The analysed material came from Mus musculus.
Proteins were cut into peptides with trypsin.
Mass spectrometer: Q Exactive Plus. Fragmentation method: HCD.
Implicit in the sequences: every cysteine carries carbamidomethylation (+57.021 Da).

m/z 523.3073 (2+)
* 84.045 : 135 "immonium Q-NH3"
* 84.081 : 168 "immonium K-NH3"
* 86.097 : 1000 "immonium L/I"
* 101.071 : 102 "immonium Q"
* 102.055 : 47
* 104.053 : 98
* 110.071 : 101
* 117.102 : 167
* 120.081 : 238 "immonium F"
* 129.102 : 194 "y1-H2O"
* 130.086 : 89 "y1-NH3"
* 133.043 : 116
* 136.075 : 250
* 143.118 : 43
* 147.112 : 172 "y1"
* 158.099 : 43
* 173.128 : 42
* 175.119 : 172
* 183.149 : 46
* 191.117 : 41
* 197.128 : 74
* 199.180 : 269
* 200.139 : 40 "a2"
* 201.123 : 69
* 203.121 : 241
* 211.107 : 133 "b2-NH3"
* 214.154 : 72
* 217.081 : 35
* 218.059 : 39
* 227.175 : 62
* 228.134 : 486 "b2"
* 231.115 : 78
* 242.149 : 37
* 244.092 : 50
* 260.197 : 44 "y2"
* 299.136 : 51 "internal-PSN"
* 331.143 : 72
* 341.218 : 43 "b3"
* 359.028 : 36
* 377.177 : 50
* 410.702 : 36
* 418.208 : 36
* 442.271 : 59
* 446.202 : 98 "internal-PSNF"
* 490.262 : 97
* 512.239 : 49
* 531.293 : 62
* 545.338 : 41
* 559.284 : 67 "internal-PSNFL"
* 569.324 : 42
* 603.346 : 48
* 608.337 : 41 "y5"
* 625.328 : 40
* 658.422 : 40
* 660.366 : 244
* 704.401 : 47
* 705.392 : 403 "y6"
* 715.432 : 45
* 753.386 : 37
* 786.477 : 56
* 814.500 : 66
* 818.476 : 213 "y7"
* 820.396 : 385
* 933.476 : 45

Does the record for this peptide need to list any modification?
No, nothing to report.

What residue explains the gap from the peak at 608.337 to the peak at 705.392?
For a gap of 97.055, the match is proline (P), with residue mass 97.053.

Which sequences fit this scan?
VQLPSNFLK (very strong)

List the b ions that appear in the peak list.
b2 and b3.

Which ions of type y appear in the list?
y1, y2, y5, y6 and y7.

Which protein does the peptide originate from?
NACHT and WD repeat domain-containing protein 2 (Nwd2, Q6P5U7), residues 1517 to 1525.